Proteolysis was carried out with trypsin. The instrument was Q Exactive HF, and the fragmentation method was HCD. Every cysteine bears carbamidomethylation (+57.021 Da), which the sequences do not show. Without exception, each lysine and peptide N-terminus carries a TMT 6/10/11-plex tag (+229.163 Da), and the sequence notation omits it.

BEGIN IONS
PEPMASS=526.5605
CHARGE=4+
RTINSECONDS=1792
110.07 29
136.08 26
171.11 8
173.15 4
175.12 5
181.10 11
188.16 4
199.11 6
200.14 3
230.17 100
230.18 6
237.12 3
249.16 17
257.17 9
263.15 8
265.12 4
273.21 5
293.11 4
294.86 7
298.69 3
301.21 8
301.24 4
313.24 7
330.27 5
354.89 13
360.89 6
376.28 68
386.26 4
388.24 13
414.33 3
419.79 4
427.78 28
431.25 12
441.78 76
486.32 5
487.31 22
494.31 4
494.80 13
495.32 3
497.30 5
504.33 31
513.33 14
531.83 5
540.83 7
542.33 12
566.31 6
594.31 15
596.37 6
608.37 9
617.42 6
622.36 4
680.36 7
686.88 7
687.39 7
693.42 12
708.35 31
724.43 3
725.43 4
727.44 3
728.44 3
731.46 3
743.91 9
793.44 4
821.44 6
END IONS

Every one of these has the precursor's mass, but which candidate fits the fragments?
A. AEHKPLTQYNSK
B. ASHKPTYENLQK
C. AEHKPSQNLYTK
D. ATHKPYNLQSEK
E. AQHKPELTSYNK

B
Looking at matched b and y ions, we get 2 for A, 14 for B, 2 for C, 2 for D and 3 for E.

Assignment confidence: almost certain, 99%
Assignments:
y1: 376.28
y2: 504.33
y3: 617.42
y4: 731.46
b1: 301.21
b2: 388.24
b3(2+): 263.15
b4(2+): 441.78
b4(3+): 294.86
b6(2+): 540.83
b6(3+): 360.89
b7(2+): 622.36
b8(2+): 686.88
b9(2+): 743.91
y2-H2O: 486.32
y2-NH3: 487.31
b6-H2O(2+): 531.83
a1: 273.21
a3: 497.30
int PT-CO: 171.11
int PT-H2O: 181.10
int PT: 199.11
int TY-CO: 237.12
int TY: 265.12
int YE: 293.11
int HK: 495.32
int HKPT: 693.42
Imm-H: 110.07
Imm-Y: 136.08
cleaved tag: 230.17
b8(2+) 13C: 687.39